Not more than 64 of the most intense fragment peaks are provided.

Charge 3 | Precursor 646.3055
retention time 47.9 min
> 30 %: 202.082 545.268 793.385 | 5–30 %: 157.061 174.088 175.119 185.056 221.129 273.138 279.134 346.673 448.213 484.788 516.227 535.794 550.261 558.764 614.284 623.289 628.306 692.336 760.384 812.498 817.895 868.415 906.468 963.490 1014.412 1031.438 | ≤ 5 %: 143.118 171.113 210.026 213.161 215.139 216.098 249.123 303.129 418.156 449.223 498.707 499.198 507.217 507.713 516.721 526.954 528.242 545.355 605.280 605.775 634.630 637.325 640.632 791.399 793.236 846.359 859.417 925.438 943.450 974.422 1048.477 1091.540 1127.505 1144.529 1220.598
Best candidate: SNTDGNKEQGITFPSGER, 0.99
Mods: none | Formula: C79H125N25O32 | Theoretical neutral mass: 1935.8922 Da | Source protein: Fatty acid synthase (WBGene00108237, A0A2A6D0Q7) | Position in protein: 290-307
Fragment matches: {"int. GI-CO": 143.12, "int. GI": 171.11, "a2": 174.09, "y1": 175.12, "b2-NH3": 185.06, "b2": 202.08, "int. IT": 215.14, "y4-NH3++": 216.10, "int. TF-CO": 221.13, "int. TF": 249.12, "y5++": 273.14, "b3": 303.13, "y6++": 346.67, "b4": 418.16, "y4": 448.21, "b10-H2O++": 507.22, "b10-NH3++": 507.71, "b10++": 516.23, "y5-NH3": 528.24, "y5": 545.27, "b12-H2O++": 614.28, "b12++": 623.29, "prec-NH3+++": 640.63, "y6": 692.34, "y14++": 760.38, "y7": 793.39, "y15++": 817.90, "b8": 846.36, "y16-H2O++": 859.42, "y16++": 868.42, "y8": 906.47, "y17++": 925.44, "y9": 963.49, "b9": 974.42, "b10-NH3": 1014.41, "b10": 1031.44, "y10": 1091.54, "b11-NH3": 1127.51, "b11": 1144.53, "y11": 1220.60}

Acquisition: Organisms in this study: Caenorhabditis briggsae and Pristionchus pacificus. Sample details: material: whole animals (gravid adults); genotype: wild type; treatment: IgG control (rabbit IgG); time: adult; extract: immunoprecipitation. The digesting enzyme was trypsin. Spectra from Q Exactive Plus, fragmentation method HCD.